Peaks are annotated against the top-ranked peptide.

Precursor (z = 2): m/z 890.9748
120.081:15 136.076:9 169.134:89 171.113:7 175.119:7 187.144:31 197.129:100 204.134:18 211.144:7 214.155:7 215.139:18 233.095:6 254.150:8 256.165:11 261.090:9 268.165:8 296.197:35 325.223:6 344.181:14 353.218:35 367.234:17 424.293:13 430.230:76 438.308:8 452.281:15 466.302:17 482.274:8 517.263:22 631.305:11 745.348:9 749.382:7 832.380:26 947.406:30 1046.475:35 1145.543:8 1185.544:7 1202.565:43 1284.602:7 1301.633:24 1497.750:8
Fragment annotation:
- 204.134: y1
- 430.230: y3
- 517.263: y4
- 631.305: y5
- 745.348: y6
- 832.380: y7
- 947.406: y8
- 1046.475: y9
- 1145.543: y10
- 1202.565: y11
- 1301.633: y12
- 1497.750: y14
- 749.382: y14 2+
- 171.113: b2
- 1185.544: y11-NH3
- 1284.602: y12-NH3
- 169.134: int(PV-CO)
- 197.129: int(PV)
- 211.144: int(IP)
- 256.165: int(VVG)
- 268.165: int(GIP)
- 296.197: int(PVV)
- 353.218: int(PVVG)
- 367.234: int(GIPV)
Assignment: LGIPVVGVVDSNNSPEK(cam), probability 50%; LGIPVVGVVDSNNSPE(cam)K, probability 25%; other, probability 25%

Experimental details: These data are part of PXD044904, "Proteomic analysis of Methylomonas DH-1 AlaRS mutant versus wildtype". The sample under study is from Methylomonas sp. Conditions of this sample: strain: DH-1; material: cells; medium: nitrate mineral salts medium with 20% methane. Cleaved with trypsin. MS instrument: Q Exactive Plus | fragmentation: HCD.